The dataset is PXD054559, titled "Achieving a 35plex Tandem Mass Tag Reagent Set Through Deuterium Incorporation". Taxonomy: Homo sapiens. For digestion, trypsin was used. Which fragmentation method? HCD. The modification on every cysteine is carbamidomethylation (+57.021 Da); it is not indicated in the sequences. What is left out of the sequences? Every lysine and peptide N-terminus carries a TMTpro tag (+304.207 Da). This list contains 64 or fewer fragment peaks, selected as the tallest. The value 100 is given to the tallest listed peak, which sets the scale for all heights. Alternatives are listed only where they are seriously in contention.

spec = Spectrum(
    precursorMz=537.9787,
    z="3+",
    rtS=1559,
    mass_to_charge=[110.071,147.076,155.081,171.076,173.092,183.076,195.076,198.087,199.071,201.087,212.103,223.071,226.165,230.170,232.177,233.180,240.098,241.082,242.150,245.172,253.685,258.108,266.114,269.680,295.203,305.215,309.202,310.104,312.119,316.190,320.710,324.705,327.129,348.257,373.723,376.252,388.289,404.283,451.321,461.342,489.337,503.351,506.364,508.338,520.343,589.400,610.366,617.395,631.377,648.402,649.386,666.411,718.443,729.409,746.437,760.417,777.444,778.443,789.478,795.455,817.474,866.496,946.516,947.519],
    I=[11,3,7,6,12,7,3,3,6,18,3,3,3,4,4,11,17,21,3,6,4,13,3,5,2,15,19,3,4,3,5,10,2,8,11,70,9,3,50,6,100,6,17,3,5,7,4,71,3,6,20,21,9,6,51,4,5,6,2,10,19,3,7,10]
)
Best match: ALQEAEQSK
Chance of being right: 99%
Calculated mass: 1610.9125 Da; Share of listed intensity explained: 73%; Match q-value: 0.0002; Protein match: E3 ubiquitin-protein ligase TRIM47 (TRIM47, Q96LD4); Residues: 222-230; Organism: Homo sapiens; Measured neutral mass: 1610.914 Da; Order taken from the database: none
Explained peaks:
m/z 173.092: int(EA-CO)
m/z 183.076: int(EA-H2O)
m/z 201.087: int(EA)
m/z 226.165: y1²⁺
m/z 240.098: int(QE-H2O)
m/z 242.150: int(LQ)
m/z 258.108: int(QE)
m/z 269.680: y2²⁺
m/z 305.215: tag ion
m/z 324.705: y3-H2O²⁺
m/z 348.257: a1
m/z 376.252: b1
m/z 451.321: y1
m/z 461.342: a2
m/z 489.337: b2
m/z 520.343: y2-H2O
m/z 589.400: a3
m/z 617.395: b3
m/z 648.402: y3-H2O
m/z 649.386: y3-NH3
m/z 666.411: y3
m/z 718.443: a4
m/z 729.409: b4-NH3
m/z 746.437: b4
m/z 777.444: y4-H2O
m/z 789.478: a5
m/z 795.455: y4
m/z 817.474: b5
m/z 866.496: y5
m/z 946.516: b6